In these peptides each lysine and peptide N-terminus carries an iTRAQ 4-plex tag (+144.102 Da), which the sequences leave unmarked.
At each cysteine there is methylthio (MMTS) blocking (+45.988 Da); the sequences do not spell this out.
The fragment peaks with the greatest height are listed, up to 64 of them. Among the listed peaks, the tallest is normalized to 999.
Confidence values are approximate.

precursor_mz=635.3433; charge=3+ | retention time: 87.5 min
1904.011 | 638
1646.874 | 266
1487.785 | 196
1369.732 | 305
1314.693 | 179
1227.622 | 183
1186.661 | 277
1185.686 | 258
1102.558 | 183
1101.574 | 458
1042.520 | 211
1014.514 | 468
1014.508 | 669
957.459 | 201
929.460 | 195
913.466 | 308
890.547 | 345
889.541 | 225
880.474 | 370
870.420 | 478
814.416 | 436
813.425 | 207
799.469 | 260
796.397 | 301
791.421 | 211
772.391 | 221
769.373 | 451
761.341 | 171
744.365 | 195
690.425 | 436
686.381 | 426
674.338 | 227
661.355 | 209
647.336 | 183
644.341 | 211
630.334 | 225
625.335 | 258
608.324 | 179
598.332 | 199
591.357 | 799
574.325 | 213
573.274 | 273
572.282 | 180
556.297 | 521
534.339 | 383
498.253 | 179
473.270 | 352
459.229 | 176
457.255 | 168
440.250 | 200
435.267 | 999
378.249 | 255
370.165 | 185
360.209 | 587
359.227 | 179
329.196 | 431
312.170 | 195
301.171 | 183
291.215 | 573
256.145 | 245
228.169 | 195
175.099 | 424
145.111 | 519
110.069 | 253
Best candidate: LENERLDSIVGVGSK
Est. probability: 90%
Chemical formula: C76[13C]6H142N22[15N]2O27
Calculated monoisotopic mass: 1903.0618 Da
Share of listed intensity explained: 27%
Bond coverage: 10 of 14
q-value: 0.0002
Species: Acidithiobacillus ferrooxidans
Stretches of unproven order: E2-E4, R5-D7
Peaks accounted for: y3 435.267 | y5 591.357 | y1 291.215 | b7 1014.514 | b8 1101.574 | y6 690.425 | y4 534.339 | y8 890.547 | y14 1646.874 | y2 378.249 | b4 630.334 | y5-NH3 574.325

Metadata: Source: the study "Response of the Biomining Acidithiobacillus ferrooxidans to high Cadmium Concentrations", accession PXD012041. Origin (species): Acidithiobacillus ferrooxidans ATCC 53993. Conditions of this sample: strain: ATCC 53993; material: cells; itraq mix: control (114), adapted to 100 mM CdSO4 (115), 60 min shock in 75 mM CdSO4 (116). The digesting enzyme was trypsin. Spectrometer: TripleTOF 5600.